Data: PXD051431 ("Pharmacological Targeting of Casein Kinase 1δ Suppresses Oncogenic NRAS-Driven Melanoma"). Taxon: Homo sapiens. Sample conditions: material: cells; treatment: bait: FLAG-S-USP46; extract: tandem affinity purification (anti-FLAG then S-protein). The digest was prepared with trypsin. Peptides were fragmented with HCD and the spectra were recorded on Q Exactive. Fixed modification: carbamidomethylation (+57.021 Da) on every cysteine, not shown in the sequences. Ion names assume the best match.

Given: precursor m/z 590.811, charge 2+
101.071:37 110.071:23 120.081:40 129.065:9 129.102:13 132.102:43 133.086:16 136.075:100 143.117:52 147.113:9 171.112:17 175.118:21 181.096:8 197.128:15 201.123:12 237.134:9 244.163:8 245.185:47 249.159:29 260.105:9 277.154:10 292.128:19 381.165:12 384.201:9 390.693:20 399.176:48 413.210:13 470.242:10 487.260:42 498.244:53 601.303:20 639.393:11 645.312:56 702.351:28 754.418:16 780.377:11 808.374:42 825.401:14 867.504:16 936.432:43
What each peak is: 101.071 -> imm. Q, 110.071 -> imm. H, 120.081 -> imm. F, 132.102 -> y1, 136.075 -> imm. Y, 237.134 -> internal HV, 245.185 -> y2, 292.128 -> internal YQ, 381.165 -> b3-H2O, 384.201 -> internal FHV, 399.176 -> b3, 498.244 -> b4, 645.312 -> b5, 780.377 -> a6, 808.374 -> b6, 936.432 -> b7
What it could be:
- NFHVFYQLL 99%
Molecular formula: C59H81N13O13
Precursor neutral mass: 1179.607 Da
Peptide ends: one end was not made by the enzyme